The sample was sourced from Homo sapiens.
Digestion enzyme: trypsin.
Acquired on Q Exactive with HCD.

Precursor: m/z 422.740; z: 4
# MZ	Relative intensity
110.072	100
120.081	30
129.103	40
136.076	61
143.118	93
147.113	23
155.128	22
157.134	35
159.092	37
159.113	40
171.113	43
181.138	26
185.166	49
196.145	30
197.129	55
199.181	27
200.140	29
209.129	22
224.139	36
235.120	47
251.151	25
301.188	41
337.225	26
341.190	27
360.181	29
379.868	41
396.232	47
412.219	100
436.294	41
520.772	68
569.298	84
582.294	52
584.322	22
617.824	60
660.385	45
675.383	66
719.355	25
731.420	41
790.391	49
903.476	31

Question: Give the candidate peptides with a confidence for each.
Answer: QLIVPPHLAHGESGAR(+6.02) (very strong)

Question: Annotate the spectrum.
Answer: 181.138 = y(1); 396.232 = y(4); 582.294 = y(6); 719.355 = y(7); 360.181 = y(7)²⁺; 790.391 = y(8); 903.476 = y(9); 520.772 = y(10)²⁺; 569.298 = y(11)²⁺; 379.868 = y(11)³⁺; 617.824 = y(12)²⁺; 412.219 = y(12)³⁺; 224.139 = b(2)-H2O; 337.225 = b(3)-H2O; 436.294 = b(4)-H2O; 197.129 = VP internal; 235.120 = PH internal; 251.151 = HL internal; 110.072 = imm. H

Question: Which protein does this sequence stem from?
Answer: Peptidyl-prolyl cis-trans isomerase FKBP10 (FKBP10, Q96AY3), residues 453 to 468.